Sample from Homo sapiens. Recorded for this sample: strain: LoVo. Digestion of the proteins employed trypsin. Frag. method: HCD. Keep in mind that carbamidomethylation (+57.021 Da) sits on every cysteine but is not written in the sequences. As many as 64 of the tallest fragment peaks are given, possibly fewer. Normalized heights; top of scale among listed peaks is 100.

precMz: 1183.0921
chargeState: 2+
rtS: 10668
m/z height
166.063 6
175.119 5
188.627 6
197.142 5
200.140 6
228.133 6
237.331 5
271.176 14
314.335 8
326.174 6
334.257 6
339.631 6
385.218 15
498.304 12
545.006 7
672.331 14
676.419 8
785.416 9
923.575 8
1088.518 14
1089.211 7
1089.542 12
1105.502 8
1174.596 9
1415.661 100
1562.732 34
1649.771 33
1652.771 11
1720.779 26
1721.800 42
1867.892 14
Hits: {"(+43.01)-VKNLFASFPTEESSINYTFK": 0.98}
Modified residues: carbamylation on the N-terminus; Formula: C109H161N25O34; Calculated mass: 2364.1638 Da; Precursor error: +2.5 ppm; Share of listed intensity explained: 64%; Bonds covered: 10 of 19; Stretches of unproven order: V1-K2, P9-E11, E12-S14, N16-K20
Peak identities:
| m/z | ion |
|---|---|
| 200.140 | internal NL-CO |
| 228.133 | internal NL |
| 271.176 | b2 |
| 385.218 | b3 |
| 498.304 | b4 |
| 672.331 | y5 |
| 785.416 | y6 |
| 1088.518 | y9 |
| 1415.661 | y12 |
| 1562.732 | y13 |
| 1649.771 | y14 |
| 1720.779 | y15 |
| 1867.892 | y16 |